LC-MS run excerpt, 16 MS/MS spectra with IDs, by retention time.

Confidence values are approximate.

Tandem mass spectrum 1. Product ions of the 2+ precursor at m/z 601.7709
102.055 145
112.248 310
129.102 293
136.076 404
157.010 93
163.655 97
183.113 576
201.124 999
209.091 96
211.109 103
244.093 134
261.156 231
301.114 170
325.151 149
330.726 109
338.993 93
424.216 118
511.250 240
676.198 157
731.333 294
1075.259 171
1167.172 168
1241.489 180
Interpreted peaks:
a(1): 102.055
y(1)-H2O: 129.102
immonium Y: 136.076
a(2): 201.124
b(2)-H2O: 211.109
NE internal: 244.093
y(2): 261.156
NEG internal: 301.114
b(3)-H2O: 325.151
y(3): 424.216
y(4): 511.250
y(6): 731.333
Interpretation: EVNEGYSYNK [0.90]
Calculated monoisotopic mass: 1201.5251 Da | Mass error: +1.8 ppm | Measured neutral mass: 1201.527 Da

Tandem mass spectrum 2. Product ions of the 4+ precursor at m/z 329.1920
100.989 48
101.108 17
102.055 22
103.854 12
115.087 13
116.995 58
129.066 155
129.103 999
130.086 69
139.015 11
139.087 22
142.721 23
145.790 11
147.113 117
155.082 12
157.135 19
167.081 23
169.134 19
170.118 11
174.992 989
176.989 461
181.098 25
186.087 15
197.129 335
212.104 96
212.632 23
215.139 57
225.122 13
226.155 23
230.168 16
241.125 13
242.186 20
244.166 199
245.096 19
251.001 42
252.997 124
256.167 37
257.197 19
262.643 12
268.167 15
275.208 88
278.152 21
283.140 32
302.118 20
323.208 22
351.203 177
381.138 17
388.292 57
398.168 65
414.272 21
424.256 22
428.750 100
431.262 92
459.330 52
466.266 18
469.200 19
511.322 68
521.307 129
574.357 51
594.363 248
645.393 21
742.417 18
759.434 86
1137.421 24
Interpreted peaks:
immonium K: 101.108
a(1): 102.055
y(1)-H2O: 129.103
y(1)-NH3: 130.086
y(1): 147.113
a(2): 215.139
b(2)-H2O: 225.122
y(4)^2: 230.168
y(2)-H2O: 257.197
y(2): 275.208
y(3): 388.292
y(8)^2: 428.750
y(4): 459.330
y(5): 574.357
y(6): 645.393
y(7)-NH3: 742.417
y(7): 759.434
Interpretation: EISKPNADALKK [0.90]
Calculated monoisotopic mass: 1312.7351 Da | Mass error: +2.9 ppm | Measured neutral mass: 1312.739 Da

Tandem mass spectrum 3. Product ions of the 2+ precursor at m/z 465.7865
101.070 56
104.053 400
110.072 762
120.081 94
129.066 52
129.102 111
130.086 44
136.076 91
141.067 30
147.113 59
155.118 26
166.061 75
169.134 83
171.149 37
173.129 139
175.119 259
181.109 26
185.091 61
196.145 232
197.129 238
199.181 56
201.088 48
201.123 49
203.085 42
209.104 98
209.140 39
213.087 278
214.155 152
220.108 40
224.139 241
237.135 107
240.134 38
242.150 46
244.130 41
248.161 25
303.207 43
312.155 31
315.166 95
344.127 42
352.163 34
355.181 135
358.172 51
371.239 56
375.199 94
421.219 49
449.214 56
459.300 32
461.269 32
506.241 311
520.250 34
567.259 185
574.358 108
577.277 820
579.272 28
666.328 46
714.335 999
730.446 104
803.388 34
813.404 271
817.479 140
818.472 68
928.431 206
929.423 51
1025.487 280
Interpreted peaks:
y(1)-H2O: 129.102
y(1)-NH3: 130.086
y(1): 147.113
a(2): 173.129
b(2): 201.123
b(3)-H2O: 240.134
y(4): 461.269
y(5): 574.358
y(7): 730.446
y(8): 817.479
Interpretation: LSGVLNSLK [0.90]
Calculated monoisotopic mass: 929.5546 Da | Mass error: +4.1 ppm | Measured neutral mass: 929.558 Da
Likely also present: QLMPDVHAMAER/3 at m/z 466.56, with y(1) 175.119, b(2) 242.150, y(3) 375.199, y(4) 506.241, y(5) 577.277, y(6) 714.335, y(7) 813.404, y(8) 928.431, y(9) 1025.487

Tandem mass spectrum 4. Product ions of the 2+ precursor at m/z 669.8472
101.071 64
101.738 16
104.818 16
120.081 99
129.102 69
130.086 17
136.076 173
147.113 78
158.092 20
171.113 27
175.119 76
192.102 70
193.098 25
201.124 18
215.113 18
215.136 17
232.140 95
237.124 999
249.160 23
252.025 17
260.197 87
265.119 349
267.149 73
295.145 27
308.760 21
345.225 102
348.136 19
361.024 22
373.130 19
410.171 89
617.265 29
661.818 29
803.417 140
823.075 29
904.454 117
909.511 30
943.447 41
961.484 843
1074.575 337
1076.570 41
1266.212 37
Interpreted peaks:
immonium Q: 101.071
immonium Y: 136.076
y(1)-NH3: 158.092
IG internal: 171.113
y(1): 175.119
y(2)-NH3: 215.113
y(2): 232.140
a(2): 237.124
b(2): 265.119
y(3): 345.225
y(7): 803.417
y(8): 904.454
y(9): 961.484
y(10): 1074.575
Interpretation: TYIGTGC[Carbamidomethyl]QIIGR [0.99]
Calculated monoisotopic mass: 1337.6762 Da | Mass error: +2.7 ppm | Measured neutral mass: 1337.680 Da

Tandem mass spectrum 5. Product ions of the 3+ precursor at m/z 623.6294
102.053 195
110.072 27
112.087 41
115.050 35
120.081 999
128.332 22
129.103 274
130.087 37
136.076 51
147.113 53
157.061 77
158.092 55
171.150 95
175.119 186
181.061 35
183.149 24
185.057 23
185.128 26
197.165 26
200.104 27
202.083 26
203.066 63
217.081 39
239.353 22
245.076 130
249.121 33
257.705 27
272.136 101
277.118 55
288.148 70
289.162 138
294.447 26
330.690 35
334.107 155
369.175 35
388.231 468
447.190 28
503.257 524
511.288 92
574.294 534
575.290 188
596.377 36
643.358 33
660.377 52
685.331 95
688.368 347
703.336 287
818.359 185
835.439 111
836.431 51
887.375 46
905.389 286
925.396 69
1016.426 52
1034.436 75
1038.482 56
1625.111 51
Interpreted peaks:
immonium R-NH3: 112.087
immonium F: 120.081
y(1)-NH3: 158.092
y(1): 175.119
SD-H2O internal: 185.057
SD internal: 203.066
ES internal: 217.081
DE internal: 245.076
FE-CO internal: 249.121
y(2)-NH3: 272.136
FE internal: 277.118
b(5)^2: 288.148
y(2): 289.162
GEM[Oxidation] internal: 334.107
y(3): 388.231
LGEM[Oxidation] internal: 447.190
y(4): 503.257
b(5)-CH4SO: 511.288
y(5): 574.294
b(5): 575.290
a(6): 660.377
y(6)-H2O: 685.331
b(6): 688.368
y(6): 703.336
y(7): 818.359
b(7): 835.439
y(8): 905.389
y(9)-H2O: 1016.426
y(9): 1034.436
Interpretation: KLGEM[Oxidation]IFESDEADVNR [0.99]
Calculated monoisotopic mass: 1867.8622 Da | Mass error: +2.2 ppm | Measured neutral mass: 1867.866 Da

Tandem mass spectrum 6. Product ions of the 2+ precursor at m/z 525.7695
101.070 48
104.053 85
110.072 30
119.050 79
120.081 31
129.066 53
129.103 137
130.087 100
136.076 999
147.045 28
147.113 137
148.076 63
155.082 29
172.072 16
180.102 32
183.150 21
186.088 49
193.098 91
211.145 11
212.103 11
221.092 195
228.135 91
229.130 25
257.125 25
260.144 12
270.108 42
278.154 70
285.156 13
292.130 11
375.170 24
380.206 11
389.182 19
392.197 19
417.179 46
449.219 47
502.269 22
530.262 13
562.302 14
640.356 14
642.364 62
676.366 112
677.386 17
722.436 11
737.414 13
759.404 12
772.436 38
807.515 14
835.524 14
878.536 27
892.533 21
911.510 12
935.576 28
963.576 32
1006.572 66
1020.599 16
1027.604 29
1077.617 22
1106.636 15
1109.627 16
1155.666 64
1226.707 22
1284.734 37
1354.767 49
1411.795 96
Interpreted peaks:
immonium M: 104.053
immonium F: 120.081
y(1)-H2O: 129.103
y(1)-NH3: 130.087
y(1): 147.113
b(3): 228.135
b(4): 375.170
y(6): 676.366
y(7)-CH4SO: 759.404
Interpretation: GGIM[Oxidation]PGDFIK [0.90]
Calculated monoisotopic mass: 1049.5216 Da | Mass error: +2.7 ppm | Measured neutral mass: 1049.524 Da
Likely also present: YGAGAGAVRPIIGNMK/3 at m/z 525.62, with b(2) 221.092, y(2) 278.154, b(3) 292.130, y(3) 392.197, y(4) 449.219, y(5) 562.302, y(7) 772.436, y(9) 1027.604, y(11) 1155.666, y(12) 1226.707, y(14) 1354.767

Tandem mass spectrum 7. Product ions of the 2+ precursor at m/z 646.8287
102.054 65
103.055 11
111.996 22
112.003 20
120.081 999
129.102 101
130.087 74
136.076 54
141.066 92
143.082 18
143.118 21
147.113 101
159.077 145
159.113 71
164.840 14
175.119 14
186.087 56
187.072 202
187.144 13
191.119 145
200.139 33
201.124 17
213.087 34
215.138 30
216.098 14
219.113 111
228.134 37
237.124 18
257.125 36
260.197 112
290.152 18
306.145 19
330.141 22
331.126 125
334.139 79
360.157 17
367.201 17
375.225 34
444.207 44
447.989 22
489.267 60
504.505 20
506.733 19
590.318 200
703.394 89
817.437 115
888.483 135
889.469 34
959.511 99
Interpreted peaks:
immonium E: 102.054
immonium F: 120.081
y(1)-H2O: 129.102
y(1)-NH3: 130.087
AA internal: 143.082
y(1): 147.113
a(2): 159.077
AN internal: 186.087
b(2): 187.072
IT-CO internal: 187.144
FA-CO internal: 191.119
NI-CO internal: 200.139
IT internal: 215.138
TN internal: 216.098
FA internal: 219.113
NI internal: 228.134
AAN internal: 257.125
y(2): 260.197
FAA internal: 290.152
a(3): 306.145
TND internal: 331.126
b(3): 334.139
y(3): 375.225
ITND internal: 444.207
y(4): 489.267
y(5): 590.318
y(6): 703.394
y(7): 817.437
y(8): 888.483
y(9): 959.511
Interpretation: GEFAANITNDLK [0.99]
Calculated monoisotopic mass: 1291.6408 Da | Mass error: +1.6 ppm | Measured neutral mass: 1291.643 Da

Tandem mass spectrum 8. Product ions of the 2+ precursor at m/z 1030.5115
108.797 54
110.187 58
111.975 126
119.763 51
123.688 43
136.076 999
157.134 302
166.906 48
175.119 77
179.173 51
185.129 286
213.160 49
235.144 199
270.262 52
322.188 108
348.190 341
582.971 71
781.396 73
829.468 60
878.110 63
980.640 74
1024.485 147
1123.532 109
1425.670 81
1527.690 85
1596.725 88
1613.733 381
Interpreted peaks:
immonium Y: 136.076
a(2): 157.134
y(1): 175.119
b(2): 185.129
y(2): 322.188
b(3): 348.190
y(6): 781.396
y(8): 1024.485
y(12): 1425.670
y(14)-NH3: 1596.725
y(14): 1613.733
Interpretation: AIYVSTNSTVNENTLMFR [0.90]
Calculated monoisotopic mass: 2059.0044 Da | Mass error: +1.9 ppm | Measured neutral mass: 2059.008 Da

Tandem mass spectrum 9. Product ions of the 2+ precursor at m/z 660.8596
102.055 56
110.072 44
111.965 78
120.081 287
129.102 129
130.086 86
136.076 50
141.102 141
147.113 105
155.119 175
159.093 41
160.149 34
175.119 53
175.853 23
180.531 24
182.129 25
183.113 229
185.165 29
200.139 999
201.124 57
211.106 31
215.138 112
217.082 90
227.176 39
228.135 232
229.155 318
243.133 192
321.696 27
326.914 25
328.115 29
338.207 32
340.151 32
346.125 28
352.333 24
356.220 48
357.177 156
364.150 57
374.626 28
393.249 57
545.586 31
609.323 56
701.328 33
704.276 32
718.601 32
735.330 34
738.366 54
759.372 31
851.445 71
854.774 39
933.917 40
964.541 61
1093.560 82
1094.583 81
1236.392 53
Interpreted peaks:
immonium E: 102.055
immonium F: 120.081
y(1)-H2O: 129.102
y(1)-NH3: 130.086
y(1): 147.113
a(2): 200.139
b(2)-NH3: 211.106
IE-CO internal: 215.138
ES internal: 217.082
LL internal: 227.176
b(2): 228.135
y(2)-NH3: 229.155
IE internal: 243.133
ESE-H2O internal: 328.115
IEL-H2O internal: 338.207
b(3)-NH3: 340.151
ESE internal: 346.125
IEL internal: 356.220
b(3): 357.177
SEF internal: 364.150
y(3): 393.249
y(5): 609.323
y(6): 738.366
y(7): 851.445
y(8): 964.541
y(9): 1093.560
Interpretation: NIELLESEFVK [0.99]
Calculated monoisotopic mass: 1319.6973 Da | Mass error: +5.6 ppm | Measured neutral mass: 1319.705 Da

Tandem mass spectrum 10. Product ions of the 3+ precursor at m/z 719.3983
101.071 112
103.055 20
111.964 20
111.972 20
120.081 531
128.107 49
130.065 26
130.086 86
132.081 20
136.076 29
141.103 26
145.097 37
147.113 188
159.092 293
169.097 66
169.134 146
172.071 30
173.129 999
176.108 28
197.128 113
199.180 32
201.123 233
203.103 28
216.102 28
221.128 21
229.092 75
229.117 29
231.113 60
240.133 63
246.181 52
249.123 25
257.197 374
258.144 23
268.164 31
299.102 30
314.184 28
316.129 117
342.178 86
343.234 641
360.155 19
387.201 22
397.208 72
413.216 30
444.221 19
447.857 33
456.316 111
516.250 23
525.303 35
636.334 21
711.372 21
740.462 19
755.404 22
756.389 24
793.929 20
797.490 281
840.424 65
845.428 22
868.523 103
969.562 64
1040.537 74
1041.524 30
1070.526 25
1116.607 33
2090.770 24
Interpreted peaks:
immonium F: 120.081
y(1)-NH3: 130.086
PA-CO internal: 141.103
y(1): 147.113
immonium W: 159.092
PA internal: 169.097
PV-CO internal: 169.134
GN internal: 172.071
a(2): 173.129
PV internal: 197.128
b(2): 201.123
FT-CO internal: 221.128
GGN internal: 229.092
VE internal: 229.117
FT-H2O internal: 231.113
EK-H2O internal: 240.133
y(2): 246.181
FT internal: 249.123
EK internal: 258.144
PAV internal: 268.164
WE internal: 316.129
GGNI internal: 342.178
y(3): 343.234
b(3): 387.201
PAVE internal: 397.208
WEK internal: 444.221
y(4): 456.316
b(4): 516.250
y(7): 740.462
y(8): 797.490
y(9): 868.523
y(10): 969.562
b(9): 1040.537
Interpretation: TVWEKPAVEFTAGGNILPVK [0.99]
Calculated monoisotopic mass: 2155.1677 Da | Mass error: +2.5 ppm | Measured neutral mass: 2155.173 Da

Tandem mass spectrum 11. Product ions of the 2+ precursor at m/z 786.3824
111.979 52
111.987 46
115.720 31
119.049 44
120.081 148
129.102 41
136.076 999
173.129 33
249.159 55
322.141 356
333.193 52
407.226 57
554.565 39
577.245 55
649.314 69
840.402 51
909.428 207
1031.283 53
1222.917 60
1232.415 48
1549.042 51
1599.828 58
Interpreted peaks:
y(1)-H2O: 129.102
immonium Y: 136.076
b(3): 322.141
y(2): 333.193
PYGGMA internal: 577.245
y(6): 649.314
y(8): 909.428
Interpretation: TGYIIDPYGGMAWK [0.90]
Calculated monoisotopic mass: 1570.7490 Da | Mass error: +0.8 ppm | Measured neutral mass: 1570.750 Da

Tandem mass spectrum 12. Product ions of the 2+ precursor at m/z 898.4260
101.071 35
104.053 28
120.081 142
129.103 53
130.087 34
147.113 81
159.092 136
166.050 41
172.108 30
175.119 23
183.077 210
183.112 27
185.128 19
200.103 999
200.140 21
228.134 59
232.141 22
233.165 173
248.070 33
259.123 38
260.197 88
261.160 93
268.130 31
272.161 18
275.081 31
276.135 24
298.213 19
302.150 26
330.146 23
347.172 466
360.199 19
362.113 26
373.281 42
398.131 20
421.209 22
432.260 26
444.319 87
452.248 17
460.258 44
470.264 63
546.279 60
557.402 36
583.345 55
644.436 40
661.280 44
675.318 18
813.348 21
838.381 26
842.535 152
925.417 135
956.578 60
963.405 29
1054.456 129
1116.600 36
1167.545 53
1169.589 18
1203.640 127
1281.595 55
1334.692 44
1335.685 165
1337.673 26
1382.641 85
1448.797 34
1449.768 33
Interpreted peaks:
immonium Q: 101.071
immonium W: 159.092
y(1): 175.119
a(2): 200.140
b(2): 228.134
y(2): 232.141
y(3): 360.199
y(4): 546.279
y(5): 675.318
y(6): 838.381
y(7): 925.417
y(8): 1054.456
y(9): 1167.545
y(10): 1281.595
y(11): 1382.641
Interpretation: LNWTNLESYEWQGR [0.99]
Calculated monoisotopic mass: 1794.8325 Da | Mass error: +2.7 ppm | Measured neutral mass: 1794.837 Da
Likely also present: AQFIMSC[Carbamidomethyl]NPTSLAILK/2 at m/z 897.47, with y(1) 147.113, b(2) 200.103, y(2) 260.197, b(3) 347.172, y(3) 373.281, y(4) 444.319, b(4) 460.258, y(5) 557.402, y(6) 644.436, y(8) 842.535, y(9) 956.578, y(11) 1203.640

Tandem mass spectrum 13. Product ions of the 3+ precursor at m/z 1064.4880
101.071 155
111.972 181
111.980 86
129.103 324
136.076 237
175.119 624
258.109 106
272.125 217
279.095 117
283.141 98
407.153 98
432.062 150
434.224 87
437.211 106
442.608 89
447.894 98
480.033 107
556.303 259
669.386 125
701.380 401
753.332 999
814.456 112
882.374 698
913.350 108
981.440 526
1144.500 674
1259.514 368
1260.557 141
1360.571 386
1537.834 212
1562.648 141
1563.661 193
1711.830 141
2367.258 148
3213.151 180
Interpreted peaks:
immonium Q: 101.071
a(2): 129.103
immonium Y: 136.076
y(1): 175.119
GEA internal: 258.109
DY internal: 279.095
y(4)^2: 283.141
y(3): 437.211
b(6): 556.303
b(7): 669.386
y(6): 753.332
y(7): 882.374
y(8): 981.440
y(9): 1144.500
y(10): 1259.514
y(11): 1360.571
y(13): 1562.648
y(13) M+1: 1563.661
Interpretation: VGKDGVIDVGEAQTMETTTDYVEGMQFDR [0.90]
Calculated monoisotopic mass: 3190.4435 Da | Mass error: -0.4 ppm | Measured neutral mass: 3190.442 Da

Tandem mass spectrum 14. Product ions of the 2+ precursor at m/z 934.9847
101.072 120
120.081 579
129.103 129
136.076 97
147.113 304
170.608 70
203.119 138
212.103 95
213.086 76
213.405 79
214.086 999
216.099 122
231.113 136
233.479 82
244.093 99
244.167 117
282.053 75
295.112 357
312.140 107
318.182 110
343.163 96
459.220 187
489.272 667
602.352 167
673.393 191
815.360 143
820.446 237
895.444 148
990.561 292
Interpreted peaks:
immonium Q: 101.072
immonium F: 120.081
y(1)-H2O: 129.103
y(1): 147.113
TN internal: 216.099
b(2)-CH4SO: 231.113
GDA internal: 244.093
b(2): 295.112
GIF internal: 318.182
GDAV internal: 343.163
y(5): 489.272
y(6): 602.352
y(7): 673.393
y(8): 820.446
y(10): 990.561
Interpretation: FM[Oxidation]QTNIQGIFAIGDAVK [0.90]
Calculated monoisotopic mass: 1867.9502 Da | Mass error: +2.5 ppm | Measured neutral mass: 1867.955 Da

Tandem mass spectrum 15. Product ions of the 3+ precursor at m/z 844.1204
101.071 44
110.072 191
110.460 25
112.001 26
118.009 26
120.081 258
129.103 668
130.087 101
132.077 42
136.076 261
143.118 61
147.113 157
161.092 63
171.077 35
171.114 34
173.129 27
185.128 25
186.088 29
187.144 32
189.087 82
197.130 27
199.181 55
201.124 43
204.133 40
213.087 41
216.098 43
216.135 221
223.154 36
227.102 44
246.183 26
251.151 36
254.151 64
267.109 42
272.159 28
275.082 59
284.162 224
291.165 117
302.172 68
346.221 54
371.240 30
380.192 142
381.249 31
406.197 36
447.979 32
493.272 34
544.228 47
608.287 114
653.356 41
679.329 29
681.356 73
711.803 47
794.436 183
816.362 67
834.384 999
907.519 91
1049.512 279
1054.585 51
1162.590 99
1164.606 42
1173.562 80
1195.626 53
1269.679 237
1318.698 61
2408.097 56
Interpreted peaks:
immonium H: 110.072
immonium F: 120.081
y(1)-H2O: 129.103
y(1)-NH3: 130.087
y(1): 147.113
a(2): 161.092
b(2)-H2O: 171.077
SL-CO internal: 173.129
b(2): 189.087
SL internal: 201.124
y(2): 204.133
SAG internal: 216.098
SK internal: 216.135
HL-CO internal: 223.154
PE internal: 227.102
HL internal: 251.151
EH internal: 267.109
b(3)-H2O: 284.162
y(3): 291.165
b(3): 302.172
IEH internal: 380.192
y(4): 406.197
LIEH internal: 493.272
PETTD internal: 544.228
y(6): 608.287
a(6): 653.356
b(6): 681.356
b(7): 794.436
y(8)-H2O: 816.362
y(8): 834.384
b(8): 907.519
y(10): 1049.512
b(9): 1054.585
y(11): 1162.590
b(12): 1269.679
y(13): 1318.698
Interpretation: TSLIEHLLFSAGVISKPETTDSGK [0.99]
Calculated monoisotopic mass: 2529.3326 Da | Mass error: +2.7 ppm | Measured neutral mass: 2529.339 Da

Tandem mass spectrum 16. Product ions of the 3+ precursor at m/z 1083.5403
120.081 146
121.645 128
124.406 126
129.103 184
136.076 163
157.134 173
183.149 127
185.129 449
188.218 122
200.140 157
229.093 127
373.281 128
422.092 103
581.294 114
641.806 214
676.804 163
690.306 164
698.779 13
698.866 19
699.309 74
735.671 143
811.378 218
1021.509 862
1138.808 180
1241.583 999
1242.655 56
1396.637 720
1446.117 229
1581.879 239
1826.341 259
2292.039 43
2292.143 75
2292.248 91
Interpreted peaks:
immonium F: 120.081
y(1)-H2O: 129.103
immonium Y: 136.076
a(2): 157.134
b(2): 185.129
y(2)-H2O: 200.140
NN internal: 229.093
y(5): 581.294
b(11)^2: 641.806
b(12)-NH3^2: 690.306
y(7): 811.378
y(9): 1021.509
y(11): 1241.583
b(12): 1396.637
Interpretation: ALDSEVKDYFNNILASQVGYPITESEFAK [0.90]
Calculated monoisotopic mass: 3247.5925 Da | Mass error: +2.0 ppm | Measured neutral mass: 3247.599 Da

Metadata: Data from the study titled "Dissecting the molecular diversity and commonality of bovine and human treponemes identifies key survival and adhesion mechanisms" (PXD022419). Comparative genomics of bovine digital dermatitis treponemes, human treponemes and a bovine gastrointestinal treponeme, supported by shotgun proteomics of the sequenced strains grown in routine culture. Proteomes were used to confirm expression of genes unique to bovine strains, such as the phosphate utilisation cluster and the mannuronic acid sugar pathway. Conditions of this sample: organism: Treponema pedis; material: cell pellet. Cleaved with trypsin. Instrument | Q Exactive.